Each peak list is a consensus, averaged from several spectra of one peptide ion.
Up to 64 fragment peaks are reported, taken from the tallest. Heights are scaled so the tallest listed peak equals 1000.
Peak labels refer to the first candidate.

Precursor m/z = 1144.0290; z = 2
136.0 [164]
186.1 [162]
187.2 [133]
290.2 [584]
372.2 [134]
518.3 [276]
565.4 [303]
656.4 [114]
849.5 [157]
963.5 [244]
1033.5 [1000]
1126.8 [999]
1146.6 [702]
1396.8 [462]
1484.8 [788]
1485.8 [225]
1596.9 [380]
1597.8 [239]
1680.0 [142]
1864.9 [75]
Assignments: 290.2 [y2 +DR]; 518.3 [y4 +LD]; 1033.5 [y9]; 1146.6 [y10 +L]; 1396.8 [y12 +SY]; 1596.9 [y14 +IS]; 1864.9 [b18-H2O]; 136.0 [immonium Y]; 1597.8 [y14 M+1]
Best candidate: ATSVGQM(ox)ISSYLANDSQLDDR
Match confidence: 90%
Chemical formula: C93H151N27O38S
Matched intensity: 53%
Bonds covered: 6 of 20

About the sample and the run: Sampled organism(s): Zea mays. The experiment used HCD for fragmentation. Fragment m/z values are accurate only to about 0.5.